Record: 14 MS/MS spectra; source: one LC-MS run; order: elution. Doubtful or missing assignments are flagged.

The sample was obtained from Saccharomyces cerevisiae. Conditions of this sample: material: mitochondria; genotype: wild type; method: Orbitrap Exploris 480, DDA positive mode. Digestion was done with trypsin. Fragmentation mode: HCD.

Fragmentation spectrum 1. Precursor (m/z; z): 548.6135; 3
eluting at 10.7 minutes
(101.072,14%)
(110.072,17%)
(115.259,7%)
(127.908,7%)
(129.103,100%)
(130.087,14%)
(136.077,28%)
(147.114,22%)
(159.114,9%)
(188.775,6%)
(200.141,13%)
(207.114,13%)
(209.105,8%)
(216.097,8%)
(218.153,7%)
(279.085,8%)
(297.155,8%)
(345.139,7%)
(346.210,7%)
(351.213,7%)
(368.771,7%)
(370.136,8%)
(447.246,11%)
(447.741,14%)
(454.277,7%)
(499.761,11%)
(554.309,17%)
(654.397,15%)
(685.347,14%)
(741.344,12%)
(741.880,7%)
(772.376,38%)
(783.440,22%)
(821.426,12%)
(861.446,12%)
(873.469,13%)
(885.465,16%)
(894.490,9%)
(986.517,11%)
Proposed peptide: AKN(+0.98)GAGSATLSMAHAGAK
Match probability: 0.90
Fragment annotation: 147.114 [y1], 218.153 [y2], 346.210 [y4], 554.309 [y6], 685.347 [y7], 772.376 [y8], 885.465 [y9], 986.517 [y10], 200.141 [b2], 129.103 [y1-H2O], 130.087 [y1-NH3], 297.155 [b3-H2O], 216.097 [internal AGS], 110.072 [Imm-H]

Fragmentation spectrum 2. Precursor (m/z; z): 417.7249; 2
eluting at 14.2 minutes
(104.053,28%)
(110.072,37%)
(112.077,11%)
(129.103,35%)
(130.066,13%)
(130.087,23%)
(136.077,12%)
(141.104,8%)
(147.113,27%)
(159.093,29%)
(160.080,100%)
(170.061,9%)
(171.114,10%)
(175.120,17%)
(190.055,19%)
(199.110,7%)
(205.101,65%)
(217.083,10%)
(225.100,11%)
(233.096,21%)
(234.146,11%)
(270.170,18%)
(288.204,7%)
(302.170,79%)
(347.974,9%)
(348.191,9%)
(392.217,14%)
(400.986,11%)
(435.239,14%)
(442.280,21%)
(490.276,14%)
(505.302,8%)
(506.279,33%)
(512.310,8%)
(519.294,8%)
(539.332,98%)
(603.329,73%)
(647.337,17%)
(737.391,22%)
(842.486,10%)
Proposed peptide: PTMIGTSK
Match probability: 0.90
Fragment annotation: 147.113 [y1], 234.146 [y2], 392.217 [y4], 505.302 [y5], 737.391 [y7], 199.110 [b2], 129.103 [y1-H2O], 130.087 [y1-NH3], 171.114 [a2], 104.053 [Imm-M]

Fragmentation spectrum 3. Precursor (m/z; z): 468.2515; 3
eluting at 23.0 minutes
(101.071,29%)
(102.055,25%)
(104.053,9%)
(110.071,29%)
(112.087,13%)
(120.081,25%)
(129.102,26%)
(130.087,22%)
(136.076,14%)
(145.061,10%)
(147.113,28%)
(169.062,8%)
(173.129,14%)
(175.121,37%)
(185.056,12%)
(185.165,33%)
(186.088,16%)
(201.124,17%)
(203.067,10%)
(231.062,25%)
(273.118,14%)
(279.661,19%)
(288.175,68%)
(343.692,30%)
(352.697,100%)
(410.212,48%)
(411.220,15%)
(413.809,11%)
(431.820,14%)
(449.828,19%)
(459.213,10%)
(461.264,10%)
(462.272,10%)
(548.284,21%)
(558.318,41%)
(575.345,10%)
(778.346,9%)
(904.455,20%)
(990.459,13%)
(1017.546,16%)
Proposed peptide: ISGQINELHYTK
Match probability: 0.99
Fragment annotation: 147.113 [y1], 411.220 [y3], 548.284 [y4], 904.455 [y7], 1017.546 [y8], 201.124 [b2], 129.102 [y1-H2O], 130.087 [y1-NH3], 173.129 [a2], 273.118 [internal SGQ], 101.071 [Imm-Q], 102.055 [Imm-E], 110.071 [Imm-H], 136.076 [Imm-Y]

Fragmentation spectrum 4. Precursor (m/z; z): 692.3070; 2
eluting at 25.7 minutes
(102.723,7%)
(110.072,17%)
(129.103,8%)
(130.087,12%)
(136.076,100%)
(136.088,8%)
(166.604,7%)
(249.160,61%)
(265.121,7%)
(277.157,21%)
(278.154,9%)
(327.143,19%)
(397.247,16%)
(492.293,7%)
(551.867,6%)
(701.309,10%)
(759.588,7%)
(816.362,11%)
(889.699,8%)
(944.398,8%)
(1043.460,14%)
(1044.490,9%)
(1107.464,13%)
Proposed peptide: YLYENNM(+15.99)LHGN
Match probability: 0.75
Runners-up: another sequence or form, 0.25
Fragment annotation: 327.143 [y3], 701.309 [y6], 1107.464 [y9], 277.157 [b2], 944.398 [b7], 1043.460 [y9-CH4SO], 249.160 [a2], 110.072 [Imm-H], 136.076 [Imm-Y]

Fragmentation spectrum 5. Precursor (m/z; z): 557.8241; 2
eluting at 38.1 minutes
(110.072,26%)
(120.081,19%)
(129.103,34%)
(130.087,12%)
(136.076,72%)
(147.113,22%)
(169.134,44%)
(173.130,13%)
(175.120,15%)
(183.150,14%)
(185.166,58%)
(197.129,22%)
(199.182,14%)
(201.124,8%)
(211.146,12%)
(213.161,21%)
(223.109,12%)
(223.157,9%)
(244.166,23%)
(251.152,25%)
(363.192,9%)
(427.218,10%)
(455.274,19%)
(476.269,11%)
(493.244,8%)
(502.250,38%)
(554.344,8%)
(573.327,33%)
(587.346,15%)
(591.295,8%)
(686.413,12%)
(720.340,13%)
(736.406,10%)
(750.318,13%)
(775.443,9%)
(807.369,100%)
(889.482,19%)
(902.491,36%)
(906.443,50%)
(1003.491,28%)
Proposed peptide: IVTDLPIESK
Match probability: 0.99
Fragment annotation: 147.113 [y1], 363.192 [y3], 476.269 [y4], 573.327 [y5], 686.413 [y6], 902.491 [y8], 213.161 [b2], 129.103 [y1-H2O], 130.087 [y1-NH3], 185.166 [a2], 427.218 [internal TDLP]

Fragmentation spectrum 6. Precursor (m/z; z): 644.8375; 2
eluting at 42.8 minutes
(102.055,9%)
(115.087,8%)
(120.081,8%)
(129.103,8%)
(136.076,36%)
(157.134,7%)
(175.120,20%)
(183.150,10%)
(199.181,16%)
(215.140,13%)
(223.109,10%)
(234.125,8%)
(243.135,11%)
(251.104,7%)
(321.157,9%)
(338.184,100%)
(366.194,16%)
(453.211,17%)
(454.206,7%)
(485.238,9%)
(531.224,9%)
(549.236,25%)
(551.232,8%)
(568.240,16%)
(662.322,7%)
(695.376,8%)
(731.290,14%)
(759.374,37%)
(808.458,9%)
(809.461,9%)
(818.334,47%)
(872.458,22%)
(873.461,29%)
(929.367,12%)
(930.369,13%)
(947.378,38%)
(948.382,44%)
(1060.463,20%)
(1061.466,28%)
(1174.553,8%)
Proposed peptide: IADVDDDLATIK
Match probability: 0.60
Runners-up: another sequence or form, 0.40
Fragment annotation: 129.103 [y1-H2O], 157.134 [a2]

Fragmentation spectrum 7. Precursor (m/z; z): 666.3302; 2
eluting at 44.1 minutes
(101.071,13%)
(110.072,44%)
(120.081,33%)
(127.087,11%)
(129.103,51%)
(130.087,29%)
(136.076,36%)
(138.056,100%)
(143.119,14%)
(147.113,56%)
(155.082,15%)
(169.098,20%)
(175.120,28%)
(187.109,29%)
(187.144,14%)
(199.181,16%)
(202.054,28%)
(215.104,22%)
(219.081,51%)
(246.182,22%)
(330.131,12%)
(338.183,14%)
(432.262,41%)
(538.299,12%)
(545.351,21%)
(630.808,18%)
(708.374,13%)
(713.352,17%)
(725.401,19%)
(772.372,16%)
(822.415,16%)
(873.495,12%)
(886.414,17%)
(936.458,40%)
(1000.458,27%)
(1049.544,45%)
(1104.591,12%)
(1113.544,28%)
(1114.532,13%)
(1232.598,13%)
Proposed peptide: VDDENN(+0.98)VIWVK
Match probability: 0.50
Runners-up: VDDEN(+0.98)NVIWVK, 0.45
Positional isomers that this scan does not fully resolve.
Fragment annotation for the leading candidate: 147.113 [y1], 246.182 [y2], 432.262 [y3], 545.351 [y4], 873.495 [y7], 215.104 [b2], 330.131 [b3], 129.103 [y1-H2O], 130.087 [y1-NH3], 187.109 [a2]

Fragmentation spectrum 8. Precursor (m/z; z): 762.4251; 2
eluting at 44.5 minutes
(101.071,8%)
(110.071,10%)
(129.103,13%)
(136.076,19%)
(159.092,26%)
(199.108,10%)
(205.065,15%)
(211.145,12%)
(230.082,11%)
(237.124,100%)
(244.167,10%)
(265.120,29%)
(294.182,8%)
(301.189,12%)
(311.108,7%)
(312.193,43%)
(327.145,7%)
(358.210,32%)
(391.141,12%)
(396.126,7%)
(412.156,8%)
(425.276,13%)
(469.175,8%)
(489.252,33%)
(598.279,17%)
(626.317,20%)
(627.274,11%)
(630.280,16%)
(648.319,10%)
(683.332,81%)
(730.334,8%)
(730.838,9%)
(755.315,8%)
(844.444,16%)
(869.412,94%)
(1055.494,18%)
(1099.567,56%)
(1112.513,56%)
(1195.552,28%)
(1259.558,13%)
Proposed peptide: TPLLPSAPVGTVDEK
Match probability: 0.85
Runners-up: another sequence or form, 0.15
Fragment annotation: 648.319 [y6], 844.444 [y8], 1099.567 [y11], 199.108 [b2], 312.193 [b3], 425.276 [b4], 129.103 [y1-H2O], 294.182 [b3-H2O]

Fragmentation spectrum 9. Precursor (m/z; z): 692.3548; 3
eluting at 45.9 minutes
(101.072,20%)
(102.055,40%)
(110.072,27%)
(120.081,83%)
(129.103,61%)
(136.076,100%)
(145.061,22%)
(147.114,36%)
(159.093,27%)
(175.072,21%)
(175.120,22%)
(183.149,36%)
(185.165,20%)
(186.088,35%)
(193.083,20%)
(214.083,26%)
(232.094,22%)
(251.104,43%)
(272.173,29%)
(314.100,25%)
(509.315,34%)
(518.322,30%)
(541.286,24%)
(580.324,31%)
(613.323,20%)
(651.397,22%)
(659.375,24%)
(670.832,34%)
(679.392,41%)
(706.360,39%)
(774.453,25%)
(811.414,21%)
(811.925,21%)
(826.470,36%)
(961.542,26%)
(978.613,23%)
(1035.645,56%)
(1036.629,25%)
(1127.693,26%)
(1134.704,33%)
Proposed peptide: DSEYGLAAGIHTSNINTALK
Match probability: 0.60
Runners-up: another sequence or form, 0.40
Fragment annotation: 147.114 [y1], 961.542 [y9], 129.103 [y1-H2O], 541.286 [y10-NH3^2], 314.100 [b3-H2O], 175.072 [a2], 102.055 [Imm-E], 110.072 [Imm-H], 136.076 [Imm-Y]

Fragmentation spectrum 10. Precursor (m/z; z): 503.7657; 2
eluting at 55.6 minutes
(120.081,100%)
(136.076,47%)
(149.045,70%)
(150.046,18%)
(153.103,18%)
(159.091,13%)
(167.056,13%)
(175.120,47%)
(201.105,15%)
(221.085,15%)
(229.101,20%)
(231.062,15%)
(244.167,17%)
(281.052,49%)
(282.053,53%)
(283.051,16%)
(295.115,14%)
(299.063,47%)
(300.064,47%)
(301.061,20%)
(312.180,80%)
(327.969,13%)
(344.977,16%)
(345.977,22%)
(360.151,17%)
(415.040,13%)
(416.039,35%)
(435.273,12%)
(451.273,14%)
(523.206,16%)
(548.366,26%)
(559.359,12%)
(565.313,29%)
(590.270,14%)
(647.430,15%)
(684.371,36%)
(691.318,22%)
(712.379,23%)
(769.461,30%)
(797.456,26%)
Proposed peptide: DDEVILFR
Match probability: 0.75
Runners-up: another sequence or form, 0.25
Fragment annotation: 175.120 [y1], 435.273 [y3], 647.430 [y5], 231.062 [b2], 120.081 [Imm-F]

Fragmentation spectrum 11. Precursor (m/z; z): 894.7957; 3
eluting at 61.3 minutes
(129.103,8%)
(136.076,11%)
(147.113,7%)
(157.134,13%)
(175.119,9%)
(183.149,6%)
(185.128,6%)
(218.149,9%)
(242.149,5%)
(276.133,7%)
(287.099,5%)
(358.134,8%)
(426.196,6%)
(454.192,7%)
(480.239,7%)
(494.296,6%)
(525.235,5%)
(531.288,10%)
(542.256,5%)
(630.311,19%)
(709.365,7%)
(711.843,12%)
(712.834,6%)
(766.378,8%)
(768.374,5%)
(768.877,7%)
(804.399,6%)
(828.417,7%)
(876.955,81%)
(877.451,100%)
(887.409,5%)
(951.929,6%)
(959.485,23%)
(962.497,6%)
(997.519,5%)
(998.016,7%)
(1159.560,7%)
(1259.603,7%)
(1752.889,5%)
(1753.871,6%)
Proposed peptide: AIGDNAFAGLPPTAQVAHQEAEYLAK
Match probability: 0.90
Fragment annotation: 147.113 [y1], 218.149 [y2], 494.296 [y4], 828.417 [y15^2], 1752.889 [y16], 876.955 [y16^2], 997.519 [y19^2], 185.128 [b2], 242.149 [b3], 542.256 [b6], 129.103 [y1-H2O], 454.192 [b5-NH3], 157.134 [a2], 276.133 [internal FAG], 287.099 [internal GDN], 358.134 [internal GDNA], 136.076 [Imm-Y], 877.451 [y16^2 13C], 998.016 [y19^2 13C]

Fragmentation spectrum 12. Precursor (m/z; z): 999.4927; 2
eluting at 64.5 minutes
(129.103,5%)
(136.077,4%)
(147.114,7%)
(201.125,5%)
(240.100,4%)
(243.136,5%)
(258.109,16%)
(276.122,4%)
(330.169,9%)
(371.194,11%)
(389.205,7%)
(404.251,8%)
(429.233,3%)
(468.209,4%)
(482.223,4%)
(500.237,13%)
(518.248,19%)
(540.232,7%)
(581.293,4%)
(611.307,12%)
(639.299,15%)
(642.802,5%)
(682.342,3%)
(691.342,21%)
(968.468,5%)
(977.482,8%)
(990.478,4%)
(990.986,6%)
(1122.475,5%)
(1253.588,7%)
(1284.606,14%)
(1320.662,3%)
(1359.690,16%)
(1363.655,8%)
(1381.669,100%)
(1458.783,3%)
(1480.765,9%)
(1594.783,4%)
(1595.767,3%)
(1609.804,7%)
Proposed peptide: STSIEVPPMAESLTEGSLK with a sodium ion in place of a proton (+21.982 Da) (unlocalised)
Match probability: 0.40
Runners-up: another sequence or form, 0.60
Fragment annotation: 147.114 [y1], 404.251 [y4], 1284.606 [y12], 642.802 [y12^2], 1381.669 [y13], 691.342 [y13^2], 1609.804 [y15], 276.122 [b3], 389.205 [b4], 518.248 [b5], 129.103 [y1-H2O], 968.468 [y9-NH3], 1363.655 [y13-H2O], 682.342 [y13-H2O^2], 258.109 [b3-H2O], 371.194 [b4-H2O], 500.237 [b5-H2O], 990.478 [p-H2O^2], 990.986 [p-NH3^2], 201.125 [internal SI], 243.136 [internal IE], 330.169 [internal SIE], 429.233 [internal SIEV]

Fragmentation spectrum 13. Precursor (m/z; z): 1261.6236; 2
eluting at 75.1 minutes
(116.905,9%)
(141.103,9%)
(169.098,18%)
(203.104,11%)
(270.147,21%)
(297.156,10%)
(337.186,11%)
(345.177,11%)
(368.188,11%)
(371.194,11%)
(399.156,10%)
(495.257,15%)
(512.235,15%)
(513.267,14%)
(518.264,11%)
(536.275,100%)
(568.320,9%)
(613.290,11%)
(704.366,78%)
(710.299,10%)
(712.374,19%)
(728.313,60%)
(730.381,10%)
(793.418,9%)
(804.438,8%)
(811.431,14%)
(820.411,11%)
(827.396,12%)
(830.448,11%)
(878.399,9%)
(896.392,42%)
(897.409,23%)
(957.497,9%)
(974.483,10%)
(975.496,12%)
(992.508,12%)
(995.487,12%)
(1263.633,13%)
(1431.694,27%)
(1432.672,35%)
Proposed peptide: GSVTSVQAVYVPADDLTDPAPATTF
Match probability: 0.90
Fragment annotation: 368.188 [y3], 536.275 [y5], 704.366 [y7], 1431.694 [y14], 345.177 [b4], 730.381 [b8], 992.508 [b10], 518.264 [y5-H2O], 513.267 [b6-H2O], 712.374 [b8-H2O], 811.431 [b9-H2O], 974.483 [b10-H2O], 975.496 [b10-NH3], 270.147 [internal PAT], 337.186 [internal PAPA], 371.194 [internal PATT], 399.156 [internal PADD], 512.235 [internal PADDL], 613.290 [internal PADDLT]

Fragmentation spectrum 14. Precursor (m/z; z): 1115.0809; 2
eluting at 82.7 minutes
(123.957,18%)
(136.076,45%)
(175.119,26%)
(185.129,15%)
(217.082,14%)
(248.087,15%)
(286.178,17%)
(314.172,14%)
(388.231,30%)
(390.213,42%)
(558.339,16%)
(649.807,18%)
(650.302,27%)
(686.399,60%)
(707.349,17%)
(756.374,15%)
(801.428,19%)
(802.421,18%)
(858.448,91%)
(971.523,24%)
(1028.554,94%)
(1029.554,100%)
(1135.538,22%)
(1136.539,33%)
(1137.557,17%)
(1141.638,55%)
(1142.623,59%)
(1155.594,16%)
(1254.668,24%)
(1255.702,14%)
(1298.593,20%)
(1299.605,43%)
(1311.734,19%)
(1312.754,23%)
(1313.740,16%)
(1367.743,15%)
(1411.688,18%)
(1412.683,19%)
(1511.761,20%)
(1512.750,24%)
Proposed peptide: LAELIEQDKDVIASIETLDN
Match probability: 0.85
Runners-up: another sequence or form, 0.15
Fragment annotation: 248.087 [y2], 185.129 [b2], 314.172 [b3], 1155.594 [b10], 1254.668 [b11], 1367.743 [b12], 286.178 [a3]